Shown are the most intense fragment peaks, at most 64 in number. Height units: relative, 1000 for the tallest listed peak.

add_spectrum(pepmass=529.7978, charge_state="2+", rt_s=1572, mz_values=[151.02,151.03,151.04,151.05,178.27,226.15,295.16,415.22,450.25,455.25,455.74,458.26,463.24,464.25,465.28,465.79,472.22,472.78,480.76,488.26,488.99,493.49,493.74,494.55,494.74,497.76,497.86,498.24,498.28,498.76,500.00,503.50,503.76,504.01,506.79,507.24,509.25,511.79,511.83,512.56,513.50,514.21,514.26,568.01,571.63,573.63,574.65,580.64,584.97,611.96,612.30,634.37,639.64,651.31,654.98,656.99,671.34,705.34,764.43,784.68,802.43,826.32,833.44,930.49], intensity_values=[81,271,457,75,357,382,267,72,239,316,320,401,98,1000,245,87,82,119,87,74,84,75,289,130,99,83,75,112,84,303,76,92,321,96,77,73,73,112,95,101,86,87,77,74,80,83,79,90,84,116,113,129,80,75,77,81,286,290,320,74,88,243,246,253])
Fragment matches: b2 = 226.15, y2 = 295.16, b8-H2O 2+ = 455.25, b8-NH3 2+ = 455.74, b8 2+ = 464.25, y4 = 507.24, y6 = 705.34, b7 = 764.43, y7 = 833.44, y8 = 930.49
Assignment: KPKPTPDYL
P(correct): 99%
Modified residues: none | Molecular formula: C50H79N11O14 | Monoisotopic mass: 1057.5808 Da | Precursor error: +0.2 ppm | Bonds covered: 6 of 8 | Measured neutral mass: 1057.581 Da

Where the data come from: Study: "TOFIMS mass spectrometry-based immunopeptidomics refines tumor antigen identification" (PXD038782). Sample from Homo sapiens. HLA class I and II immunoaffinity purification (W6/32, Tü39, L243); peptides analysed in technical replicates on nanoElute-timsTOF Pro in PASEF mode with CID, or on Ultimate 3000-Orbitrap Fusion Lumos with CID/HCD, 90 min gradient. Sample details: extract: HLA ligand immunoaffinity purification; method: Orbitrap Fusion Lumos DDA. These are peptides measured without any protease digest. Tandem mass spectra were obtained by CID.